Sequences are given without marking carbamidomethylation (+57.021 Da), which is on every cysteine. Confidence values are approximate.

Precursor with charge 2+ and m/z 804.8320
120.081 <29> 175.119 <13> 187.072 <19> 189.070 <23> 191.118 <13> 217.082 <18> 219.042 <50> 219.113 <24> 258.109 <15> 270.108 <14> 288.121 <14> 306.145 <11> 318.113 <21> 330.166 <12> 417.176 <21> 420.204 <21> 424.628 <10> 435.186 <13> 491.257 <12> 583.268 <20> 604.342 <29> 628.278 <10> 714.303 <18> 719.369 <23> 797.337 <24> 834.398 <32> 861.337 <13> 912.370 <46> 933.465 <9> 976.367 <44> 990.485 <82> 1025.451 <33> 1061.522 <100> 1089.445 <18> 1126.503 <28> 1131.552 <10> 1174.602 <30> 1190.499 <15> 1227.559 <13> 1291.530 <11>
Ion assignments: 912.370 y8-CH4SO; 976.367 y8; 1025.451 y9-CH4SO; 1126.503 y10-CH4SO; 797.337 y7-CH4SO; 189.070 b2; 420.204 y4; 318.113 b3; 583.268 y5; 1089.445 y9; 714.303 y6; 1190.499 y10; 861.337 y7; 175.119 y1; 330.166 TID internal; 1291.530 y11
Proposed peptide: MGETTIDM[Oxidation]MYGGMR (strong)
Mods: oxidation on M8
Bonds covered: 10 of 13
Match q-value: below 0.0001
Measured neutral mass: 1607.649 Da
Stretches of unproven order: M1-G2, G11-M13
Probable second peptide in the scan: FASEIAGVDDLGTTGR/2 at m/z 804.90, with 219.113 b2; 306.145 b3; 435.186 b4; 491.257 y5; 604.342 y6; 719.369 y7; 834.398 y8; 933.465 y9; 990.485 y10; 1061.522 y11; 1174.602 y12

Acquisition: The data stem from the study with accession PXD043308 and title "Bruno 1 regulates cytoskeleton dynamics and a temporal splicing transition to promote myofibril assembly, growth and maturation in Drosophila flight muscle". The analysed material came from Drosophila melanogaster. The sample: material: flight muscle. Peptides were produced with trypsin as the protease. Note that the data were acquired on Q Exactive HF with HCD fragmentation.